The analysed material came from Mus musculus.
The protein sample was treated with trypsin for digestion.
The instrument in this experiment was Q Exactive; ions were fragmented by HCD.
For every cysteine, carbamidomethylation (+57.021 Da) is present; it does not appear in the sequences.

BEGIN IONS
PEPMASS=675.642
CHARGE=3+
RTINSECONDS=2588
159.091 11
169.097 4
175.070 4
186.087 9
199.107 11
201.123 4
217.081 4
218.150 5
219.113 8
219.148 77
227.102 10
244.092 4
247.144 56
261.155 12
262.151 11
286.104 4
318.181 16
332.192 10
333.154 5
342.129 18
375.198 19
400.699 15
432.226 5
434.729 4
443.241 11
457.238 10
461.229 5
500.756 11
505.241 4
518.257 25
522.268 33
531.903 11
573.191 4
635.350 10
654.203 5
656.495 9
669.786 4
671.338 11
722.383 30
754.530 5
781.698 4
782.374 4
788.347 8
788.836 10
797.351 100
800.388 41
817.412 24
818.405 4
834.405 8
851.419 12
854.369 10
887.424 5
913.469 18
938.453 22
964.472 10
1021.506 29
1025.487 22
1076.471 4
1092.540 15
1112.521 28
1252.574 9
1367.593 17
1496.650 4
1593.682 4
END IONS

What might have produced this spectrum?
VFANPEDCAGFGK(gg)GENAK
Estimated probability: 99%

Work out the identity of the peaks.
y(2) = 218.15 | y(3) = 332.19 | y(4) = 461.23 | y(5) = 518.26 | y(7) = 817.41 | y(8) = 964.47 | y(9) = 1021.51 | y(10) = 1092.54 | y(11) = 1252.57 | y(12) = 1367.59 | y(13) = 1496.65 | y(14) = 1593.68 | y(14)(2+) = 797.35 | y(15)(2+) = 854.37 | b(2) = 247.14 | b(3) = 318.18 | b(4) = 432.23 | y(2)-17 = 201.12 | y(7)-17 = 800.39 | y(7)-17(2+) = 400.70 | y(14)-18(2+) = 788.35 | y(14)-17(2+) = 788.84 | a(2) = 219.15 | int. AN = 186.09 | int. PE-28 = 199.11 | int. FA = 219.11 | int. PE = 227.10 | int. EN = 244.09 | int. FAN = 333.15 | int. PED = 342.13